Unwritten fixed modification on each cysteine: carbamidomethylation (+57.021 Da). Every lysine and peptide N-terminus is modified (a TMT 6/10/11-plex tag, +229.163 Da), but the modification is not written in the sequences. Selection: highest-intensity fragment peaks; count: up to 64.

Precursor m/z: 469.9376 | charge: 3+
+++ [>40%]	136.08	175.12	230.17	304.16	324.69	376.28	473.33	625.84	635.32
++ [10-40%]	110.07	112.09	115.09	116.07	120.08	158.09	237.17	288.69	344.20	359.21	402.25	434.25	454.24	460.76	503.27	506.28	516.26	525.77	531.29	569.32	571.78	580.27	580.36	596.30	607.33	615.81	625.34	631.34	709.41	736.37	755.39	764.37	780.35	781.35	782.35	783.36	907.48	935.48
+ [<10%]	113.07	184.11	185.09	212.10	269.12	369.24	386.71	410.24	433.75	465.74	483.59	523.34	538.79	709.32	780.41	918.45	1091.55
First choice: ERAEGYPK
Match probability: 99%
Elemental formula: C57[13C]8H104N14[15N]2O18
Calculated monoisotopic mass: 1406.7924 Da
Intensity explained: 29%
Backbone bonds with an ion: 4 of 7
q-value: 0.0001
From protein: Alpha-N-acetylgalactosaminidase (Naga, Q9QWR8)
Protein's organism: Mus musculus
Neutral mass: 1406.791 Da
Order not shown by the fragments: R2-G5
Interpreted peaks: 376.28 y_1; 473.33 y_2; 237.17 y_2 2+; 359.21 b_1; 386.71 b_5 2+; 935.48 b_6; 569.32 b_3-NH3; 755.39 b_5-NH3; 918.45 b_6-NH3; 907.48 a_6; 112.09 immonium R-NH3; 136.08 immonium Y; 230.17 cleaved tag

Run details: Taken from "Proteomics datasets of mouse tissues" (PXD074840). The sample under study is from Mus musculus. The sample: strain: C57BL/6N; sex: male and female mixed in TMT set. Peptides were produced with trypsin as the protease. The fragmentation method was HCD, and the measurements were made on Orbitrap Exploris 240.